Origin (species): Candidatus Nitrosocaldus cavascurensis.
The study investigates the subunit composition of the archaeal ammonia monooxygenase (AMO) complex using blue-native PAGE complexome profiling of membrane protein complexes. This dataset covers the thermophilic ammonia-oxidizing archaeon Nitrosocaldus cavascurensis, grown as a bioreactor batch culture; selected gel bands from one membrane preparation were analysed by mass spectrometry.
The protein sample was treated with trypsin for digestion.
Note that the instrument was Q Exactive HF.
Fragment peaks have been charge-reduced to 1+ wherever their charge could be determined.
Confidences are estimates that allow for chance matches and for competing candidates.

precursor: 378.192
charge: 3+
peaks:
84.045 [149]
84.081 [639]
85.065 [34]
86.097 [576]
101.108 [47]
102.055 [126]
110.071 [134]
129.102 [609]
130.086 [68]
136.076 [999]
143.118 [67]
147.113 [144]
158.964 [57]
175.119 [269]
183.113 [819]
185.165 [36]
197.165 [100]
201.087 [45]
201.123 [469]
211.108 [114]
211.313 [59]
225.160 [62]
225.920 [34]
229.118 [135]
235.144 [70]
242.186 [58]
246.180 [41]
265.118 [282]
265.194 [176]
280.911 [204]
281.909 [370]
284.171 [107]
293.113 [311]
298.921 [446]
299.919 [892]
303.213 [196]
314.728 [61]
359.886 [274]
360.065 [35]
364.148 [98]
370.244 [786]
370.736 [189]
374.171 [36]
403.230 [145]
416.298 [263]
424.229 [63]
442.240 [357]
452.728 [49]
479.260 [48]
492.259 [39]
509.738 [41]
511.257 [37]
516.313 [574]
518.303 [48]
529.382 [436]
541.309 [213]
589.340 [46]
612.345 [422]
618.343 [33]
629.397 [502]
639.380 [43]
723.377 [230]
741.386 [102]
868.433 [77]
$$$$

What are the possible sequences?
EVYEAVGTHK (0.99)

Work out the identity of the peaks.
imm. E-H2O = 84.045 | imm. K-NH3 = 84.081 | imm. K = 101.108 | a1 = 102.055 | imm. H = 110.071 | y1-H2O = 129.102 | y1-NH3 = 130.086 | imm. Y = 136.076 | y1 = 147.113 | a2 = 201.123 | b2-H2O = 211.108 | b2 = 229.118 | y2 = 284.171 | int. YEA = 364.148 | b3-H2O = 374.171 | y4-H2O = 424.229 | y4 = 442.240 | y8++ = 452.728 | y5 = 541.309 | y6 = 612.345 | y7-H2O = 723.377 | y7 = 741.386

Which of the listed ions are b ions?
b2.